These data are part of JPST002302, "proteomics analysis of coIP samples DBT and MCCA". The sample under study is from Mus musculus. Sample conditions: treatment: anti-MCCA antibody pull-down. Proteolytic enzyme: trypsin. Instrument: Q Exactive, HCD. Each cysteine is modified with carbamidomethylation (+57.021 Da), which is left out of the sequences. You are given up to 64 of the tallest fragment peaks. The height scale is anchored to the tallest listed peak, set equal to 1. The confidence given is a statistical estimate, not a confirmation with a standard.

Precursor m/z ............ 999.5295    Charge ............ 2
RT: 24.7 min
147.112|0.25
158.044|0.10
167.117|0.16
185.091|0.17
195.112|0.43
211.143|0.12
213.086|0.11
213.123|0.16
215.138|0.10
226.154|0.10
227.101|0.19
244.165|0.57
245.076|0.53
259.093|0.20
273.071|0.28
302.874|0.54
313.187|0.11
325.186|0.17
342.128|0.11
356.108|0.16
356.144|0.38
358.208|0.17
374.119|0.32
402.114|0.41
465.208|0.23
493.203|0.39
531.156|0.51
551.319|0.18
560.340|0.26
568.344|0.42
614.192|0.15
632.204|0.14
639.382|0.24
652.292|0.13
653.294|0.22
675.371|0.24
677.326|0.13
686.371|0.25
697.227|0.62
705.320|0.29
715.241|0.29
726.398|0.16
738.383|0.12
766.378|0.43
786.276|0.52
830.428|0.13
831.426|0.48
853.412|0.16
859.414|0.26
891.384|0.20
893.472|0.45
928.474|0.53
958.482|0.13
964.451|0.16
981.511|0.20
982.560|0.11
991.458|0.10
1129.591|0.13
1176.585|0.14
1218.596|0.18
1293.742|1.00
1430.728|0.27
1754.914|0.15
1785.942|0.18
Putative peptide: (ac)-VAPEEHPTLLTEAPLNPK - leaning, 80% or another sequence or form - doubtful, 20%
Measured neutral mass: 1997.044 Da
Peak identities: 147.11 y1, 195.11 b2-H2O, 213.12 b2, 226.15 y2-H2O, 244.17 y2, 325.19 internal PLN, 356.14 internal PEE, 358.21 y3, 465.21 internal EHPT, 493.20 internal PEEH, 551.32 y5-NH3, 568.34 y5, 639.38 y6, 677.33 a6, 705.32 b6, 893.47 y16++, 982.56 y9, 1129.59 b10, 1293.74 y12, 1430.73 b13, 1754.91 b16, 1785.94 y16